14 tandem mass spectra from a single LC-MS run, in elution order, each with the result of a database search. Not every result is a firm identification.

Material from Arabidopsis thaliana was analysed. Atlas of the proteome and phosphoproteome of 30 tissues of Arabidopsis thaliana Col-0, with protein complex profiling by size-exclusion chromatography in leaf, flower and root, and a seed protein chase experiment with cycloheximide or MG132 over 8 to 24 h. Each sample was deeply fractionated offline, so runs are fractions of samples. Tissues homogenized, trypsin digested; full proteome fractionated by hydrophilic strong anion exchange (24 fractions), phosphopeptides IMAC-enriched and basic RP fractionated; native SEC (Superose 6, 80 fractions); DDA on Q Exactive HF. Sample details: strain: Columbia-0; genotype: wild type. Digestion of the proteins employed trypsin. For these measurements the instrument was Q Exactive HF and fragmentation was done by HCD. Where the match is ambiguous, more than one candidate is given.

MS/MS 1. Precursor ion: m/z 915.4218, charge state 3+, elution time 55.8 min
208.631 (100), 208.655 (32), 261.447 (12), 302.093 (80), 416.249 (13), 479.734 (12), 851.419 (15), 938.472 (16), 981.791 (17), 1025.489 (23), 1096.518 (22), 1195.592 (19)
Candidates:
1) EAEAESGGGGSGSGTDVVVASSGYGAQEVK via the M+2 peak: possible
Peak identities: {"y8": 851.419, "y9": 938.472, "y10": 1025.489, "y11": 1096.518, "y12": 1195.592}

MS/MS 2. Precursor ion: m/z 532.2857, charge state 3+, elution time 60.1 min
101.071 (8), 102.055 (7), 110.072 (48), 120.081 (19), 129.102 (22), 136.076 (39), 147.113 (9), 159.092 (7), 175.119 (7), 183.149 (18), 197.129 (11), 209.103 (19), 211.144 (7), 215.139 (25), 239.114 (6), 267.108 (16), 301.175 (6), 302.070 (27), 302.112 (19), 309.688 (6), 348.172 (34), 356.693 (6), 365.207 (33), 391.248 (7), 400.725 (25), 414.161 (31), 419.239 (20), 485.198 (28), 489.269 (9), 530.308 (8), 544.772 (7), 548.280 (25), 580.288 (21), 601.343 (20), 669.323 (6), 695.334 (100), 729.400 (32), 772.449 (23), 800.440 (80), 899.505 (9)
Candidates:
1) YRPLAQAVPLAHEE via the M+1 peak: confident
Chemical formula: C72H112N20O21
Cleavages seen: 7 of 13
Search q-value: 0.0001
Residues whose order the peaks leave open: Y1-L4, P9-L10, H12-E14
Peak identities: {"immonium Q": 101.071, "immonium E": 102.055, "immonium H": 110.072, "immonium Y": 136.076, "int(PL-CO)": 183.149, "int(VP)": 197.129, "int(AH)": 209.103, "int(PL)": 211.144, "int(HE-CO)": 239.114, "int(HE)": 267.108, "b5 2+": 301.175, "y6 2+": 348.172, "b6-NH3 2+": 356.693, "b6 2+": 365.207, "b7 2+": 400.725, "y3": 414.161, "int(PLAH)": 419.239, "y4": 485.198, "b4": 530.308, "int(PLAHE)": 548.280, "b5": 601.343, "y6": 695.334, "b6": 729.400, "a7": 772.449, "b7": 800.440, "b8": 899.505}

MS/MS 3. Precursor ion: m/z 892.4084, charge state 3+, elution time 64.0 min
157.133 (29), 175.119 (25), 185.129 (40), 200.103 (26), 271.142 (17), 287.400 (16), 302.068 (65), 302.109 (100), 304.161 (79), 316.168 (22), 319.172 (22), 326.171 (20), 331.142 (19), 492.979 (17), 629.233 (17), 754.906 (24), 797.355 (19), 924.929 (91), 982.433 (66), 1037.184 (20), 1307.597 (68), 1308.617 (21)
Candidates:
1) AIMAQYM(ox)PLDSQPEVPNHTNDER via the M+3 peak: possible
2) AIMAQYM(ox)PLDSQ(deam)PEVPNHTNDER via the M+2 peak: possible
Peak identities, assuming the first: {"a2": 157.133, "y1": 175.119, "b2": 185.129, "int(AQ)": 200.103, "y2": 304.161, "b3": 316.168, "int(PLD)": 326.171, "int(MAQ)": 331.142, "y8": 982.433, "y11": 1307.597}

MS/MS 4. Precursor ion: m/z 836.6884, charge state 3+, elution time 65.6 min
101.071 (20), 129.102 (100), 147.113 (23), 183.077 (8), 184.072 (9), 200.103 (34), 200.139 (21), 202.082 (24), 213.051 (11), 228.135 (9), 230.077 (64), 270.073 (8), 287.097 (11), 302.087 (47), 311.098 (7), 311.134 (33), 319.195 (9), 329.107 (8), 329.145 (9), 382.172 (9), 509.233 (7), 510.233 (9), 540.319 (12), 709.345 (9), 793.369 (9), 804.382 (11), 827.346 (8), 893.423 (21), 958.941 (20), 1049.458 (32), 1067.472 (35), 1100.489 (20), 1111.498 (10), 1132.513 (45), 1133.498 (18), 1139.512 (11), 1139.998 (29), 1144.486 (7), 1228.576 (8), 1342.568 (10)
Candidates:
1) NDGSGC(cam)MSIYGHKFEDENFTAK via the M+1 peak: confident
Chemical formula: C106H155N29O38S2
Cleavages seen: 11 of 21
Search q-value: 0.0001
Residues whose order the peaks leave open: N1-D2, G5-C6, S8-I9, Y10-H12, F14-D16, E17-F19, T20-A21
Peak identities: {"y1-H2O": 129.102, "y1": 147.113, "y2-H2O": 200.139, "a2": 202.082, "b2-NH3": 213.051, "b2": 230.077, "b3-NH3": 270.073, "b3": 287.097, "y3": 319.195, "y6": 709.345, "y13 2+": 793.369, "y15 2+": 893.423, "y16 2+": 958.941, "y18 2+": 1067.472, "y9": 1100.489, "y20 2+": 1139.512, "y10": 1228.576}

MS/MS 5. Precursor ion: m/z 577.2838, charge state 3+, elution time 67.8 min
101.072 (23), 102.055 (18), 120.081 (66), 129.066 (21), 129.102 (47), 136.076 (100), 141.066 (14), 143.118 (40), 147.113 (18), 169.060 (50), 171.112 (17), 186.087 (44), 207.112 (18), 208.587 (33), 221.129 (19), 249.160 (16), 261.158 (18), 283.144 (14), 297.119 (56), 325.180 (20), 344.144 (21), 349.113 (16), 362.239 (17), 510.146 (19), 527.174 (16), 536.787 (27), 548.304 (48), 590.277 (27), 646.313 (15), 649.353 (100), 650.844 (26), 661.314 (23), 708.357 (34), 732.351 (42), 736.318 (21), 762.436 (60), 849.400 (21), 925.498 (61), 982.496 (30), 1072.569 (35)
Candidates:
1) EGQN(deam)DIFYITGESKK: probable
2) EGQNDIFYITGESKK via the M+1 peak: unlikely
Chemical formula: C76H116N18O28
Cleavages seen: 9 of 14
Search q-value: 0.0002
Residues whose order the peaks leave open: E1-Q3, D5-I6, G11-E12, S13-K14
Peak identities, assuming the first: {"immonium Q": 101.072, "a1": 102.055, "immonium F": 120.081, "y1-H2O": 129.102, "immonium Y": 136.076, "y1": 147.113, "b2-H2O": 169.060, "int(GQ)": 186.087, "int(IF)": 261.158, "b3-H2O": 297.119, "y6 2+": 325.180, "int(N(deam)DI)": 344.144, "y3": 362.239, "b5-H2O": 527.174, "y9 2+": 536.787, "y5": 548.304, "y6": 649.353, "y11 2+": 650.844, "y12 2+": 708.357, "y7": 762.436, "y8": 925.498, "y9": 1072.569}

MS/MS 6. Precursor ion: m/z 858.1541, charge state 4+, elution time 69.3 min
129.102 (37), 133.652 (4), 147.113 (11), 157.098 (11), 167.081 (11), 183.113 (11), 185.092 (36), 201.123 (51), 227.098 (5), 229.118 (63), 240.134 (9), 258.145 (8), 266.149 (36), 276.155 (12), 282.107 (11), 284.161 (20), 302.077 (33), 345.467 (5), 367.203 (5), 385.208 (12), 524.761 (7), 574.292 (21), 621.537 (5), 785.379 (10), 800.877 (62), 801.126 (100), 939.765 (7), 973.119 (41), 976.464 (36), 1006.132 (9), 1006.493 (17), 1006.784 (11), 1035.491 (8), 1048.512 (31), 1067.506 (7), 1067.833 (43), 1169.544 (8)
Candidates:
1) IDPSVTM(ox)MTVEEKPDVTYNDVGGC(cam)KEQIEK via the M+1 peak: possible
2) IDPSVTMM(ox)TVEEKPDVTYNDVGGC(cam)KEQIEK via the M+1 peak: possible
Peak identities, assuming the first: {"y1-H2O": 129.102, "y1": 147.113, "a2": 201.123, "b2": 229.118, "y2-H2O": 258.145, "int(PSV-H2O)": 266.149, "y2": 276.155, "int(PSV)": 284.161, "int(PSVT)": 385.208, "y9 2+": 524.761, "y10 2+": 574.292, "y28 4+": 800.877, "y28 4+ isotope": 801.126, "y25 3+": 973.119, "y17 2+": 976.464, "y26 3+": 1006.132, "y9": 1048.512, "y28 3+": 1067.506, "y28 3+ isotope": 1067.833, "y20 2+": 1169.544}

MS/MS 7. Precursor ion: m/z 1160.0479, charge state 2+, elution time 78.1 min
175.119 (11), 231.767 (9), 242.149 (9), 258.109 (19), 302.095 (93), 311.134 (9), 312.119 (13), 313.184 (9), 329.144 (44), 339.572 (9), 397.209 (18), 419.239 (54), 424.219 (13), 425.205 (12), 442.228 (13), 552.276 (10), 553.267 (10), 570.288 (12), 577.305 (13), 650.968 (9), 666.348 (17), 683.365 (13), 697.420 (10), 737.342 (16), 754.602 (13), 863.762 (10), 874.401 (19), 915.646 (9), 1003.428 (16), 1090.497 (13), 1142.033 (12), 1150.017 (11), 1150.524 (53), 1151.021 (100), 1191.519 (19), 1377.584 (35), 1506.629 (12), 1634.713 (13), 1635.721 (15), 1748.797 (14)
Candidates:
1) QEALQLQEWTSEHC(cam)SAPFR via the M+2 peak: probable
Chemical formula: C100H149N29O33S
Cleavages seen: 14 of 18
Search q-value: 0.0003
Residues whose order the peaks leave open: Q1-E2, T10-S11, S15-A16, P17-F18
Peak identities: {"y1": 175.119, "int(LQ)": 242.149, "b2": 258.109, "b3-H2O": 311.134, "b3-NH3": 312.119, "int(ALQ)": 313.184, "b3": 329.144, "y3": 419.239, "b4-H2O": 424.219, "b4-NH3": 425.205, "b4": 442.228, "b5-H2O": 552.276, "b5-NH3": 553.267, "b5": 570.288, "y5": 577.305, "b6-NH3": 666.348, "b6": 683.365, "y6": 737.342, "y7": 874.401, "y8": 1003.428, "precursor-H2O 2+": 1150.017, "precursor-NH3 2+": 1150.524, "precursor-NH3 2+ isotope": 1151.021, "y10": 1191.519, "y11": 1377.584, "y12": 1506.629, "y13": 1634.713, "y13 isotope": 1635.721}

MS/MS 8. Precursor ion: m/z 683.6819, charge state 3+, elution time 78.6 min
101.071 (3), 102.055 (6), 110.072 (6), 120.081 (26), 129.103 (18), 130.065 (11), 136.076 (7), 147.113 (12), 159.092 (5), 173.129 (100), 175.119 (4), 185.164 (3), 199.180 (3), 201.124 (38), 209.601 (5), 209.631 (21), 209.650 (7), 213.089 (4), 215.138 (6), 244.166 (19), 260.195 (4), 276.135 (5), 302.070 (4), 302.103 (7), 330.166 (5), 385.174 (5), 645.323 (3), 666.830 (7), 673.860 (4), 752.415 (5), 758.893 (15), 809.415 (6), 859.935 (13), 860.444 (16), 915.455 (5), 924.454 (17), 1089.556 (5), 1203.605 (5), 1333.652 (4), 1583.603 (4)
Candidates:
1) SLETTAIETELEKTEEPK via the M+1 peak: confident
Chemical formula: C87H146N20O36
Cleavages seen: 9 of 17
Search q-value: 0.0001
Residues whose order the peaks leave open: S1-L2, A6-I7, T9-L11, E12-E16
Peak identities: {"immonium E": 102.055, "y1-H2O": 129.103, "y1": 147.113, "a2": 173.129, "b2": 201.124, "y2": 244.166, "b3": 330.166, "y11 2+": 666.830, "y13 2+": 758.893, "y14 2+": 809.415, "y15 2+": 859.935, "y7": 860.444, "y16-H2O 2+": 915.455, "y16 2+": 924.454, "y10": 1203.605}

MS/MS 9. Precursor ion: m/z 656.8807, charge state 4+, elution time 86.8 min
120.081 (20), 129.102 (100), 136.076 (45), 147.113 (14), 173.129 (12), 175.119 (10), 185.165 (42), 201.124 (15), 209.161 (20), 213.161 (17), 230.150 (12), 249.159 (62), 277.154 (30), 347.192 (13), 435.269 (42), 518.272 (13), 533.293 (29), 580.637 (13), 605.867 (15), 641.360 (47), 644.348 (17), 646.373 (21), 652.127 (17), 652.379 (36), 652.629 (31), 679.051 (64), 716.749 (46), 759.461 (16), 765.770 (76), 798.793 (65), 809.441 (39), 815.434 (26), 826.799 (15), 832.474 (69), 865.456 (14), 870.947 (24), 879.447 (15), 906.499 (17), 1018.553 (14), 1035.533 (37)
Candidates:
1) KTVFIIGATNRPDIIDSALLRPGR via the M+1 peak: likely
2) KTVFIIGATN(deam)RPDIIDSALLRPGR: unlikely
Peak identities, assuming the first: {"immonium F": 120.081, "int(TV-CO)": 173.129, "y1": 175.119, "int(TV)": 201.124, "b2": 230.150, "y8 2+": 435.269, "y11 2+": 605.867, "y18 3+": 641.360, "precursor-H2O 4+": 652.127, "precursor-NH3 4+": 652.379, "precursor-NH3 4+ isotope": 652.629, "y19 3+": 679.051, "y20 3+": 716.749, "y22 3+": 798.793, "y23 3+": 832.474}

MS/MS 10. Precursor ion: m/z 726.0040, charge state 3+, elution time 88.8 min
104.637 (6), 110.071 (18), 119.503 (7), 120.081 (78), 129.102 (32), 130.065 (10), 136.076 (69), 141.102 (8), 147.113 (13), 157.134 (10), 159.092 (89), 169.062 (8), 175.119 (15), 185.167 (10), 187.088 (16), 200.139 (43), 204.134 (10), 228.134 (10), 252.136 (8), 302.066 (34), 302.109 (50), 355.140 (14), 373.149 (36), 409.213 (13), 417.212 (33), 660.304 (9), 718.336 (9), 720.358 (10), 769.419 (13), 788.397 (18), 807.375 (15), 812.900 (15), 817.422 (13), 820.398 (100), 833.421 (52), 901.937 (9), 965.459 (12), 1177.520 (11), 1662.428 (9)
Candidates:
1) EGWYPPGHGDVFPALM(ox)NSGK via the M+1 peak: probable
Chemical formula: C99H139N25O29S
Cleavages seen: 5 of 19
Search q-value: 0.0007
Residues whose order the peaks leave open: E1-W3, P5-F12, P13-S18
Peak identities: {"immonium H": 110.071, "immonium F": 120.081, "y1-H2O": 129.102, "immonium Y": 136.076, "y1": 147.113, "immonium W": 159.092, "b2-H2O": 169.062, "y2": 204.134, "int(PPG)": 252.136, "b3-H2O": 355.140, "b3": 373.149, "y8 2+": 417.212, "y8-CH4SO": 769.419, "y16-CH4SO 2+": 788.397, "y16 2+": 820.398, "y8": 833.421, "y17 2+": 901.937, "b11-H2O": 1177.520}

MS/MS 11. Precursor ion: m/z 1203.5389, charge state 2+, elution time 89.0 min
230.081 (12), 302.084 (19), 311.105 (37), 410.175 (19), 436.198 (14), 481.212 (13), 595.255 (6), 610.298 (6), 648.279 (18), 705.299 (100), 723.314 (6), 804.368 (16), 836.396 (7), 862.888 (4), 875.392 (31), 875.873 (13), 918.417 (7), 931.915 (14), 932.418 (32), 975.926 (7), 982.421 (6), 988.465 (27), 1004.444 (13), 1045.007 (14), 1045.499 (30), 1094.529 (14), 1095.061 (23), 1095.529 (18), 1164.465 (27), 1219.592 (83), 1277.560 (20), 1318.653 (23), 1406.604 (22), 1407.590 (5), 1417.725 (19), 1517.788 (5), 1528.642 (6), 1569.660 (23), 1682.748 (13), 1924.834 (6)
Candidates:
1) YM(ox)VANQLYELC(cam)EAVGPDC(cam)TR via the M+1 peak: confident
Chemical formula: C101H157N27O35S3
Cleavages seen: 14 of 19
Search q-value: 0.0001
Residues whose order the peaks leave open: Y1-M2, E12-A13, P16-D17, C18-R20
Peak identities: {"b2": 311.105, "b3": 410.175, "y3": 436.198, "b4": 481.212, "b5": 595.255, "y5": 648.279, "y6": 705.299, "b6": 723.314, "y7": 804.368, "b7": 836.396, "y9": 1004.444, "y10": 1164.465, "y11": 1277.560, "y12": 1406.604, "y13": 1569.660, "y14": 1682.748, "y16": 1924.834}

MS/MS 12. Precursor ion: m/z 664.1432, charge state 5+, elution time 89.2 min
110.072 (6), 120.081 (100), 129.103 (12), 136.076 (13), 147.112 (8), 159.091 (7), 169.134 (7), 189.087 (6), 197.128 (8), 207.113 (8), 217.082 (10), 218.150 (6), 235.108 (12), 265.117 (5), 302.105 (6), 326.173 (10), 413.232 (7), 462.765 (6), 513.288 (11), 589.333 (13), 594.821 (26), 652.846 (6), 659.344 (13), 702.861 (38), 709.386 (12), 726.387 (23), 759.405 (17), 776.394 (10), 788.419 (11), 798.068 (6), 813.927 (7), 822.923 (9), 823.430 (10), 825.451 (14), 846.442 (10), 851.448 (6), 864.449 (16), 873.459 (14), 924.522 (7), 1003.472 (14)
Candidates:
1) FSINGKPIYHFLGTSTFSEYTVVHSGQVAK via the M+2 peak: confident
Chemical formula: C154H228N38O44
Cleavages seen: 15 of 29
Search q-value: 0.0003
Residues whose order the peaks leave open: F1-S2, I3-F11, G13-T14, S15-T16, S25-V28
Peak identities: {"immonium H": 110.072, "immonium F": 120.081, "y1-H2O": 129.103, "immonium Y": 136.076, "y1": 147.112, "int(TS)": 189.087, "a2": 207.113, "int(SE)": 217.082, "y2": 218.150, "b2": 235.108, "int(YT)": 265.117, "y8 2+": 413.232, "y9 2+": 462.765, "y10 2+": 513.288, "y6": 589.333, "y11 2+": 594.821, "b11 2+": 652.846, "y12 2+": 659.344, "y13 2+": 702.861, "b12 2+": 709.386, "y7": 726.387, "y14 2+": 776.394, "b14 2+": 788.419, "b15-H2O 2+": 822.923, "b15-NH3 2+": 823.430, "y8": 825.451, "b16-H2O 2+": 873.459, "y9": 924.522}

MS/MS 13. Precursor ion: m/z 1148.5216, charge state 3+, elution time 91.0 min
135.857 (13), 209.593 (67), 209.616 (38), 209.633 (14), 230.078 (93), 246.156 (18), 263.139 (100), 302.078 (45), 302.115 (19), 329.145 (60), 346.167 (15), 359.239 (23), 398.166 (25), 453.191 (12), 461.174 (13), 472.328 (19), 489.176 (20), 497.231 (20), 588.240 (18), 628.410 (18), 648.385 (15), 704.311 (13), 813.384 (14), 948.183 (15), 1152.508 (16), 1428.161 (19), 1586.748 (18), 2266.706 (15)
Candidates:
1) DNVC(cam)VAGDALHPMTPDIGQGGC(cam)SAM(ox)EDGVILAR via the M+1 peak: likely
2) DNVC(cam)VAGDALHPM(ox)TPDIGQGGC(cam)SAMEDGVILAR via the M+1 peak: unlikely
Peak identities, assuming the first: {"b2": 230.078, "y2": 246.156, "b3": 329.145, "y3": 359.239, "y4": 472.328, "b4": 489.176, "b5": 588.240, "y6": 628.410, "b11": 1152.508, "y28 2+": 1428.161}

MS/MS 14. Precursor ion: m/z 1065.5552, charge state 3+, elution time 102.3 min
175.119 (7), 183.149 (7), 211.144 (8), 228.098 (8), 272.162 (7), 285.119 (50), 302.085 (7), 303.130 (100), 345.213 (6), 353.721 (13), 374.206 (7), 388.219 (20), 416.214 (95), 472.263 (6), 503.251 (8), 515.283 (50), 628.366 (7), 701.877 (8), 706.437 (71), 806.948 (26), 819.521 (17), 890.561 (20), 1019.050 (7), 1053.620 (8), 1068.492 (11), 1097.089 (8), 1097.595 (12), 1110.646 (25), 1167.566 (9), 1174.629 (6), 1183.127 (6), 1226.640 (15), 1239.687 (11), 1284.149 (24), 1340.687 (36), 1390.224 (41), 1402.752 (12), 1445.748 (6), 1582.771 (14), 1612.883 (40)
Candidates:
1) (carb)-TTGIVLDSGDGVSHTVPIYEGYALPHAILR: probable
Chemical formula: C143H224N38O45
Cleavages seen: 17 of 29
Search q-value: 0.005
Residues whose order the peaks leave open: T1-G3, G9-D10, G11-V12, S13-V16, P17-I18, P25-L29
Peak identities: {"y1": 175.119, "int(PI-CO)": 183.149, "int(PI)": 211.144, "b2-H2O": 228.098, "int(TGI)": 272.162, "b3-H2O": 285.119, "b3": 303.130, "y6-NH3 2+": 345.213, "y6 2+": 353.721, "int(PIY)": 374.206, "a4": 388.219, "b4": 416.214, "int(PIYE)": 503.251, "b5": 515.283, "b6": 628.366, "y12 2+": 701.877, "y6": 706.437, "y14 2+": 806.948, "y7": 819.521, "y8": 890.561, "y18 2+": 1019.050, "y9": 1053.620, "y20 2+": 1097.089, "y20 2+ isotope": 1097.595, "y10": 1110.646, "y22 2+": 1183.127, "y23 2+": 1226.640, "y11": 1239.687, "y24 2+": 1284.149, "y25 2+": 1340.687, "y26 2+": 1390.224, "y12": 1402.752, "b16": 1582.771, "y14": 1612.883}